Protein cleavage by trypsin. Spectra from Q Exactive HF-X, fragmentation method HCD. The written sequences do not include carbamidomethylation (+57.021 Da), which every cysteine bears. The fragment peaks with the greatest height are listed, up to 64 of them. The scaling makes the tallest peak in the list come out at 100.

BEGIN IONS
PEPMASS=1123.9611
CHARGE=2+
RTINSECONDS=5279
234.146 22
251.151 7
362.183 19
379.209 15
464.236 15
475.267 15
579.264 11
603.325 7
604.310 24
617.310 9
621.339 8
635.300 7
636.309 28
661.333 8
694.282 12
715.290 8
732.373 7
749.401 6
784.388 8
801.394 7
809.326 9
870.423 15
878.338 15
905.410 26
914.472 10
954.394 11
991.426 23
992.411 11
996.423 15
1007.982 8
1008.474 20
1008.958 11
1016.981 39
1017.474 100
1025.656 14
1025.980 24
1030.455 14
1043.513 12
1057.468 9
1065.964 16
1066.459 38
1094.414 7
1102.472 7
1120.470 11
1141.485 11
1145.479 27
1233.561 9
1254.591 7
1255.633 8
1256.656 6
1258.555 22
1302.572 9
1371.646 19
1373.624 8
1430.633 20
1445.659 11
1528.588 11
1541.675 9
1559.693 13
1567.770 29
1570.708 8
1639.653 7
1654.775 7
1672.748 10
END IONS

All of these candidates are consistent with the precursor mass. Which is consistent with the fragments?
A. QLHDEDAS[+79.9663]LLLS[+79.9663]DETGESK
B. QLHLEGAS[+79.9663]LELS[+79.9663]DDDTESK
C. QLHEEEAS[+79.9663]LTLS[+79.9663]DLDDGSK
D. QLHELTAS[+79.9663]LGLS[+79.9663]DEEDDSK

B - QLHLEGAS[+79.9663]LELS[+79.9663]DDDTESK. Tally of matched b and y ions: 2 for A, 9 for B, 2 for C and 3 for D.

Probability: 99%
Annotated peaks: {"636.309": "b11²⁺", "604.310": "b5-NH3", "991.426": "y9-H3PO4", "234.146": "y2", "362.183": "b3-NH3", "475.267": "b4-NH3", "464.236": "y4", "379.209": "b3", "878.338": "y8-H3PO4", "694.282": "y6", "579.264": "y5", "1528.588": "y14-H3PO4", "954.394": "y17-H3PO4²⁺", "1141.485": "b10-NH3", "1120.470": "y10-H3PO4", "809.326": "y7", "1233.561": "y11-H3PO4", "621.339": "b5", "661.333": "b6-NH3", "1570.708": "b14-H3PO4", "1254.591": "b11-NH3", "732.373": "b7-NH3", "603.325": "b5-H2O", "749.401": "b7"}